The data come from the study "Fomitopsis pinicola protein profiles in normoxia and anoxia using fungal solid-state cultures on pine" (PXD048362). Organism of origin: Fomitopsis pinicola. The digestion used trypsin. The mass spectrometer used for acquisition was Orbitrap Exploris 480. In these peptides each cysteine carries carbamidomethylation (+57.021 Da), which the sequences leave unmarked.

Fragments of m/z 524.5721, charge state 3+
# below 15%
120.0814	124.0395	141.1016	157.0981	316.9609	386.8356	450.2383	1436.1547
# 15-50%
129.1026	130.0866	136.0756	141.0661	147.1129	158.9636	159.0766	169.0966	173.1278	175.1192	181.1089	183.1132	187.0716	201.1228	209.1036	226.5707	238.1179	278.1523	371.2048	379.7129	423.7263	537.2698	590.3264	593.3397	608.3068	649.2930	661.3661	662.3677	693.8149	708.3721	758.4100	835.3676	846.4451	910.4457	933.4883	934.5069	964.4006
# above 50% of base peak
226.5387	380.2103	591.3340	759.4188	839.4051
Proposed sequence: GEYRVDDEASATMK (very high, 99%)
Theoretical neutral mass: 1570.6933 Da
Mass error: +0.7 ppm
Explained intensity: 18%
Observed mass: 1570.694 Da
Residues whose order the peaks leave open: G1-E2, Y3-E8, A11-T12
Peaks accounted for: 147.1129 [y1] | 278.1523 [y2] | 450.2383 [y4] | 537.2698 [y5] | 608.3068 [y6] | 187.0716 [b2] | 964.4006 [b8] | 129.1026 [y1-H2O] | 130.0866 [y1-NH3] | 159.0766 [a2] | 136.0756 [immonium Y]